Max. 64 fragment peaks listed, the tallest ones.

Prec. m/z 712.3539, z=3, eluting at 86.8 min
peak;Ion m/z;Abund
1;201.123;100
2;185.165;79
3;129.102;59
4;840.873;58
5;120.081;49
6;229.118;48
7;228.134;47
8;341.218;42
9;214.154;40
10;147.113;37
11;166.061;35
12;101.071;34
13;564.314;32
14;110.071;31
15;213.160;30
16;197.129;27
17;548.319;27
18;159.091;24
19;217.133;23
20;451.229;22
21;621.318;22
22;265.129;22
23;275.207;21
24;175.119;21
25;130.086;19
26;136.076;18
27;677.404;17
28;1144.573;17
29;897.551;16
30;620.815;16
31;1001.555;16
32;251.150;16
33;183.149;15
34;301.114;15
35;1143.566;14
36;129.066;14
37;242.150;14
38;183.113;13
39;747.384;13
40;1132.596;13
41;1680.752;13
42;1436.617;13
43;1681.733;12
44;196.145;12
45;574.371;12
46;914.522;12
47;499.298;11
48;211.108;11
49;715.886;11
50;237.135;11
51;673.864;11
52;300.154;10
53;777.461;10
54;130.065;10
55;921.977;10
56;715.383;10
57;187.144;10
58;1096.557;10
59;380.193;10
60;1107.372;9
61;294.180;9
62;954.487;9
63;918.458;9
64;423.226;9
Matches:
- DLANDIM(+15.99)TLMSHTKPYIR | 90%
Modified residues: oxidation on M7
Chemical formula: C92H151N25O29S2
Calculated mass: 2134.0551 Da
Precursor error: -7.1 ppm
Backbone bonds with an ion: 10 of 17
Organism: Homo sapiens
Order not fixed by the main ion series: D1-L2, N4-I6, T8-L9, T13-K14, P15-I17
Fragment matches: a2 at 201.12, b2 at 229.12, imm. H at 110.07, y4 at 548.32, y1 at 175.12, imm. Y at 136.08, y8 at 1001.56, internal-AND at 301.11, y12++ at 747.38, y9 at 1132.60, y7 at 914.52, b2-H2O at 211.11, y12-CH4SO++ iso1 at 715.89, y11++ at 673.86, b3 at 300.15, y6 at 777.46, y12-CH4SO++ at 715.38, y15++ at 918.46
Probable co-eluting peptide: IHEAIIQSPPIDYFDVFK, 3+, precursor 711.38. Ions: y1 at 147.11, b2 at 251.15, y2 at 294.18, b3 at 380.19, b4 at 451.23, b5 at 564.31, y9 at 1143.57

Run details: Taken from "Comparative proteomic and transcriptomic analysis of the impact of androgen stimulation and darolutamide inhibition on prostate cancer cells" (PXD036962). Species of origin: Homo sapiens. Recorded for this sample: strain: VCaP; material: prostate cancer cell line. Digest: trypsin. Instrument and fragmentation method: Q Exactive Plus, HCD.